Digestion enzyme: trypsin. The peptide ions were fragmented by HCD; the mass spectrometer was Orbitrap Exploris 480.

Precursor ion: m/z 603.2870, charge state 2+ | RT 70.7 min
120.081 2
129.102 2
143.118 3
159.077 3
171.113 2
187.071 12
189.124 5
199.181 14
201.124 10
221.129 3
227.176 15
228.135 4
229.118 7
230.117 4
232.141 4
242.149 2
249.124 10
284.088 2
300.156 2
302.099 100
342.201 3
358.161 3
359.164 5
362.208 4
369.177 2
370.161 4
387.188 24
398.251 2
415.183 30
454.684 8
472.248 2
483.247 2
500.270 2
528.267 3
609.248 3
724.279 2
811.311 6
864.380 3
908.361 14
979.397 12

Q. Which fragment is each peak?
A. y2 +GR (232.141); y5 +MMD (609.248); y6 +D (724.279); y7 +S (811.311); y8 +P (908.361); y8++ (454.684); y9 +A (979.397); b2 +II (227.176); a2 (199.181)

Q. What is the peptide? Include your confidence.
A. IIAPSDMMDGR
ID confidence: 99%
Competing matches: nothing close

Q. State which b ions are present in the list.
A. b2.

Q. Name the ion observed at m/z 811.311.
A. The ion y7 gives the peak at m/z 811.311; it corresponds to the last 7 residues (SDMMDGR), charge 1+.

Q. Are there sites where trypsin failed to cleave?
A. No missed cleavages.

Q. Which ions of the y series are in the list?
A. y2, y5, y6, y7, y8 and y9.